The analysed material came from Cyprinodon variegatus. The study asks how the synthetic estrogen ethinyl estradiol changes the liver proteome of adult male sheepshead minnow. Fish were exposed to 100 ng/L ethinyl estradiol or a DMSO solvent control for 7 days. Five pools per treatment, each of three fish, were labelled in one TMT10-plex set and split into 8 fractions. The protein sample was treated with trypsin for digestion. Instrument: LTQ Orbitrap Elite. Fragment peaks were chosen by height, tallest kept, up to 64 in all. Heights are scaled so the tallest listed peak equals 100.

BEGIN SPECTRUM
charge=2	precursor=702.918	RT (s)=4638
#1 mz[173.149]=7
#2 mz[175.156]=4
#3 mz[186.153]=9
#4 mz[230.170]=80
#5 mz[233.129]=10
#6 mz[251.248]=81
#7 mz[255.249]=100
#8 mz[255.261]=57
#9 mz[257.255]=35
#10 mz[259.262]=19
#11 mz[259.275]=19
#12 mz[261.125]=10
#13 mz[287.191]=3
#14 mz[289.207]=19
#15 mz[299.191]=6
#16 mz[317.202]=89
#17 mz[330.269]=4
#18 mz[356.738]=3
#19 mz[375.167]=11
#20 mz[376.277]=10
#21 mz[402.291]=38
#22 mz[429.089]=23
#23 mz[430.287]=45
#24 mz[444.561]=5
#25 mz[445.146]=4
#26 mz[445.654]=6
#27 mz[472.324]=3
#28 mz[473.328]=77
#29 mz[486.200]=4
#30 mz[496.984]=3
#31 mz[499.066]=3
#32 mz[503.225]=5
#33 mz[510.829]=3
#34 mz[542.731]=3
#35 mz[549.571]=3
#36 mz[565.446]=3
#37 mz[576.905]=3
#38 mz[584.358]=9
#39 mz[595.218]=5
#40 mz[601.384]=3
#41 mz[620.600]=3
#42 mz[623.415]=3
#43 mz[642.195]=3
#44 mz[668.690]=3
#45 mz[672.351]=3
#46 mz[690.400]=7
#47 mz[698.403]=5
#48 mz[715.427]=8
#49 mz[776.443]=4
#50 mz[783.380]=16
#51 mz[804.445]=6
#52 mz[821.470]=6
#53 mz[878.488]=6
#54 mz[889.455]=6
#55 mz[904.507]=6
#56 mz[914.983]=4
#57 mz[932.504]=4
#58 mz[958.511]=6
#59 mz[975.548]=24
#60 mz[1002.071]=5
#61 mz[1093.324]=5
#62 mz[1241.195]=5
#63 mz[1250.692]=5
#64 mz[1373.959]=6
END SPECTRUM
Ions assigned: b(1) 317.202; tag ion 230.170; y(2) 473.328; b(2) 430.287; a(2) 402.291; y(6) 975.548; a(1) 289.207; int PYN 375.167; y(1) 376.277; y(3)-NH3 584.358; y(4) 715.427; b(4) 690.400; b(5) 804.445; a(6) 904.507; y(6)-NH3 958.511; y(5) 878.488; y(4)-NH3 698.403; int PYNQ 503.225; b(6) 932.504; y(3) 601.384
Proposed peptide: (tmt)-SIPYNQPK(tmt) (99%)
Intensity explained: 47%
Cleavages seen: 7 of 7
Neutral mass: 1403.821 Da
Order taken from the database: none